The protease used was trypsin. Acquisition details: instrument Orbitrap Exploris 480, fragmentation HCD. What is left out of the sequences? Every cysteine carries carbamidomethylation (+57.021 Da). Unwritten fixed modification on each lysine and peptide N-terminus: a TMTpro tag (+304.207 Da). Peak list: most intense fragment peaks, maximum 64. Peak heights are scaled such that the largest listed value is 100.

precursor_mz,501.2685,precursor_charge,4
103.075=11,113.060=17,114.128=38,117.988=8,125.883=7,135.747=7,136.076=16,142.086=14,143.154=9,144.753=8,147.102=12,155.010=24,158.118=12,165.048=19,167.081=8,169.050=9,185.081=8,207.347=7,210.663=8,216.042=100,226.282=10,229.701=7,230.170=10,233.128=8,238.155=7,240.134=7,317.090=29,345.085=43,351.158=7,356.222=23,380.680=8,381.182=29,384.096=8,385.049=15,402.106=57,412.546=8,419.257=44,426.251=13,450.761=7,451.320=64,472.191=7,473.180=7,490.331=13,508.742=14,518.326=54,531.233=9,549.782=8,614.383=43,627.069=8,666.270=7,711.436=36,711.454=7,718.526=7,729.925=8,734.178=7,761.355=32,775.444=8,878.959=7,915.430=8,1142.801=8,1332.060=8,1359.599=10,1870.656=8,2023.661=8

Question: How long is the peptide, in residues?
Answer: Peptide length = 12 residues.

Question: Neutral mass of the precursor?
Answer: Evaluating 4 × (m/z − 1.00728) gives 2001.045 Da.

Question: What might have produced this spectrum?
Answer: NVY[Phospho]ATTVGTPYK, 0.99

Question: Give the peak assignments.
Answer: 216.042: immonium Y(ph) | 451.320: y1+ | 518.326: b2+ | 419.257: b1+ | 614.383: y2+ | 711.436: y3+ | 761.355: b3+ | 356.222: y3++ | 136.076: immonium Y | 490.331: a2+ | 426.251: y5-H2O++ | 915.430: b5-H2O+